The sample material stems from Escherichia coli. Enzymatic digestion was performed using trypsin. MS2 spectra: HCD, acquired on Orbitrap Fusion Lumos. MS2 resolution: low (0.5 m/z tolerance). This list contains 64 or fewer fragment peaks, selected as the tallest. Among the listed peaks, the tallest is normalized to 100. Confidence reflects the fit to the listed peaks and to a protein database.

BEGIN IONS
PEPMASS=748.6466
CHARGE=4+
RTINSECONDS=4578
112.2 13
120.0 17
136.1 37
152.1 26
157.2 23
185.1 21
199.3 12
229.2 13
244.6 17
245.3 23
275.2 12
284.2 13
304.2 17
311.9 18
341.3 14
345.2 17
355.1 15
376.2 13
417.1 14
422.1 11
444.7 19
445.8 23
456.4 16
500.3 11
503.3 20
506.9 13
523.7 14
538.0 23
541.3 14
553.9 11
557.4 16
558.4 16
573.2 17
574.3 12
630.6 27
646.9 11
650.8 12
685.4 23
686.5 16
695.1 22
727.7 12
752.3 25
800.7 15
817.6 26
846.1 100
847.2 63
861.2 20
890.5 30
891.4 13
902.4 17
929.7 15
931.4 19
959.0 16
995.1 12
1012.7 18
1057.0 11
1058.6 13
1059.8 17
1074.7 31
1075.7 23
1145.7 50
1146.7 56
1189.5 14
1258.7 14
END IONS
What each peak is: 345.2: y3 +VAR; 557.4: y5 +LV; 685.4: y6 +K; 800.7: y7 +D; 929.7: y8 +E; 1058.6: y9 +E; 1145.7: y10 +S; 1258.7: y11 +L; 752.3: y13 2+ +DE; 817.6: y14 2+ +M; 846.1: y15 2+ +G; 902.4: y16 2+ +L; 959.0: y17 2+ +I; 890.5: b7; 445.8: b7 2+; 1074.7: b9 +IA; 538.0: b9 2+; 157.2: y1-H2O; 229.2: y2-NH3; 275.2: b2-NH3; 136.1: imm(Y); 891.4: b7 13C; 1075.7: b9 13C
Candidate: YQELKDIIAILGMDELSEEDKLVVAR as its M+1 isotope - 65%; alternatively YQ[Deamidated]ELKDIIAILGMDELSEEDKLVVAR - 15%; alternatively another sequence or form - 20%
Either deamidation, or the instrument picked a heavier isotope.
Precursor neutral mass: 2990.557 Da (M+1 peak)